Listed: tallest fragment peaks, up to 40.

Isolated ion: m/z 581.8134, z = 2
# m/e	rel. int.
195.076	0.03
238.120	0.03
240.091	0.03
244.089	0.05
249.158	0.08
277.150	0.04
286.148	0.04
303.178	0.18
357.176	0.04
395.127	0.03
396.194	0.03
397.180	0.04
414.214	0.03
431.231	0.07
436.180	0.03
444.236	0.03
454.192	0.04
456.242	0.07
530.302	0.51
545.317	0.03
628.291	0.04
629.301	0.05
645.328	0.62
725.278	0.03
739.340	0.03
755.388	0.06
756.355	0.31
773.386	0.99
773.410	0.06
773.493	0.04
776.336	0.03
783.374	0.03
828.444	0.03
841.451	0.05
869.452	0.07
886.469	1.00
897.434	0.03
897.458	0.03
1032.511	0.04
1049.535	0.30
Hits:
  LYLQDVQQR, probability 0.99
Chemical formula: C51H83N15O16
Theoretical neutral mass: 1161.6142 Da
Explained intensity: 84%
Bonds covered: 7 of 8
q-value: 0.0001
Measured neutral mass: 1161.612 Da
Order taken from the database: Q8-R9
Peaks accounted for:
* 249.158 = a2
* 277.150 = b2
* 286.148 = y2-NH3
* 303.178 = y2
* 357.176 = int LQD
* 414.214 = y3-NH3
* 431.231 = y3
* 456.242 = int LQDV
* 530.302 = y4
* 645.328 = y5
* 756.355 = y6-NH3
* 773.386 = y6
* 869.452 = y7-NH3
* 886.469 = y7
* 1032.511 = y8-NH3
* 1049.535 = y8

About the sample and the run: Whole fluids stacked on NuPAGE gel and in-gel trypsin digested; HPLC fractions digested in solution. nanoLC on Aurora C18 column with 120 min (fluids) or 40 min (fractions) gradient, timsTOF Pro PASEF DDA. Enzyme: trypsin. The mass spectrometer used for acquisition was timsTOF Pro.